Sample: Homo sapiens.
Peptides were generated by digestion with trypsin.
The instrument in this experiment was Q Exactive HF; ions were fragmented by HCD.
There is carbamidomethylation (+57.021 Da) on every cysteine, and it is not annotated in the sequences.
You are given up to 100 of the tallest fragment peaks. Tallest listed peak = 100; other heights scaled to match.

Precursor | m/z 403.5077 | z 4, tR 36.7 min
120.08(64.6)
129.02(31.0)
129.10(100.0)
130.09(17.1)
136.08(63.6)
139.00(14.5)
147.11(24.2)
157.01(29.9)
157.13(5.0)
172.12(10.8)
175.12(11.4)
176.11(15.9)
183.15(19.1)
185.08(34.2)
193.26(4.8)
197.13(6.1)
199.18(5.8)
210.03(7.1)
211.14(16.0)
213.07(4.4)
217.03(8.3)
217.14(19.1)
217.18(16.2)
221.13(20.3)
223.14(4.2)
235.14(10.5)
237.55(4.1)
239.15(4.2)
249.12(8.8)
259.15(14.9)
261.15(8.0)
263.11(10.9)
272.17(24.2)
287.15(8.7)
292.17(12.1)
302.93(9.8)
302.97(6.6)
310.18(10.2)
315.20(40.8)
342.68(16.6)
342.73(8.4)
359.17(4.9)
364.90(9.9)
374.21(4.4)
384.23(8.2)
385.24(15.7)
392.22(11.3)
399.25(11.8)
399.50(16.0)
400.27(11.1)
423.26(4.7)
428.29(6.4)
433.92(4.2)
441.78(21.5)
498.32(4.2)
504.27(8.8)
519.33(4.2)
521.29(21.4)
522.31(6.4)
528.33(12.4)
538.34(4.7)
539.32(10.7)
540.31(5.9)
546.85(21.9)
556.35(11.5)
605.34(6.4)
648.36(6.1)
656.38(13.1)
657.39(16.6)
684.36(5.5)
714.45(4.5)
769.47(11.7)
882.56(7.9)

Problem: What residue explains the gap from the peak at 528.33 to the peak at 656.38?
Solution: That is a gap of 128.05, so it matches glutamine (Q) (residue mass 128.06).

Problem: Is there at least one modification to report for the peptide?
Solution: The answer is no.

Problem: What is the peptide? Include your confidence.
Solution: KVYKPIILQQKPR
Assignment confidence: 99%

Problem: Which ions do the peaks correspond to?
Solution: 175.12: y1 | 272.17: y2 | 400.27: y3 | 528.33: y4 | 656.38: y5 | 769.47: y6 | 385.24: y6²⁺ | 882.56: y7 | 441.78: y7²⁺ | 498.32: y8²⁺ | 546.85: y9²⁺ | 364.90: y9³⁺ | 519.33: b4 | 538.34: y9-NH3²⁺ | 211.14: b2-NH3 | 374.21: b3-NH3 | 399.25: precursor-NH3⁴⁺ | 136.08: imm Y | 399.50: precursor-NH3⁴⁺ isotope

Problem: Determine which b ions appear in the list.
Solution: b4.

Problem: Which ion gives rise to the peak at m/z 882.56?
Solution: The ion observed at m/z 882.56 is y7. It represents the last 7 residues (ILQQKPR), charge 1+.